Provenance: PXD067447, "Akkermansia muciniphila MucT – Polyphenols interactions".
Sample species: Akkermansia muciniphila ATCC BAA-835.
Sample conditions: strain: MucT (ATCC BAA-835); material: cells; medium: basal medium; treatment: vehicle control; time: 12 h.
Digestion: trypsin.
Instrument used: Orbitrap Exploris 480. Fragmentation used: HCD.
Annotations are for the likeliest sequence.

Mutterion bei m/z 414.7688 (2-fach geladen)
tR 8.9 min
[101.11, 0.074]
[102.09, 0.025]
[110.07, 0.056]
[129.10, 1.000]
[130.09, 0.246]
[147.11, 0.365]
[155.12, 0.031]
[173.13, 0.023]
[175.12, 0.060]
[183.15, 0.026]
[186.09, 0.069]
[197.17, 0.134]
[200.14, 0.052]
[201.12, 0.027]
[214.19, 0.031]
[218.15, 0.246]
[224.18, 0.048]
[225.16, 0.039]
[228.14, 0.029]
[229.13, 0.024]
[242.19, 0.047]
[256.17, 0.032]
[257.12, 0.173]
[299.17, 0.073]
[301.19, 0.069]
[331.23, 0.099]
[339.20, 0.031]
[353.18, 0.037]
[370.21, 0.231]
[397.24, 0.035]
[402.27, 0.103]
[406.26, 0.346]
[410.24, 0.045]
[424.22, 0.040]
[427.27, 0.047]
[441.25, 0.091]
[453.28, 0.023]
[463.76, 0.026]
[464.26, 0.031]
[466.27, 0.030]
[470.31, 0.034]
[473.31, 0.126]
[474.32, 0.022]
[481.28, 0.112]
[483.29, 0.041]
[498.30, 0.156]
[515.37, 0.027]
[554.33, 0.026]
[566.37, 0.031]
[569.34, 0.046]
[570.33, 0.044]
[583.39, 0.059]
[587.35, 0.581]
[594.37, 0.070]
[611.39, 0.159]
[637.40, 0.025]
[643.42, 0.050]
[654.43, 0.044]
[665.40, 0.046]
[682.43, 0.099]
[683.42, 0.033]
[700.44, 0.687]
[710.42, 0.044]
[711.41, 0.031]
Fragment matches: y1-H2O 129.10 | y7 700.44 | y6 587.35 | y1 147.11 | prec-NH3++ 406.26 | y1-NH3 130.09 | y2 218.15 | int(LNAA) 370.21 | int(NAA) 257.12 | b6 611.39 | b5 498.30 | y5 473.31 | b5-NH3 481.28 | y4 402.27 | b7 682.43 | y3 331.23 | a1 101.11 | int(LNA) 299.17 | b6-NH3 594.37 | int(NA) 186.09 | a6 583.39 | y2-H2O 200.14 | b2-H2O 224.18 | b4 427.27 | b2 242.19 | b7-NH3 665.40 | b4-NH3 410.24 | a7 654.43 | y6-NH3 570.33 | b2-NH3 225.16 | a5 470.31 | y7-NH3 683.42 | int(AAL) 256.17 | a2 214.19 | b3-NH3 339.20 | int(LN) 228.14 | y2-NH3 201.12
Top candidate: KLNAALAK, secure
Molecular formula: C37H69N11O10
Precursor error: +0.2 ppm
Backbone bonds with an ion: 7 of 7
From protein: ATP synthase gamma chain (atpG, B2UNX5)
Location: 114-121
Order not fixed by the main ion series: none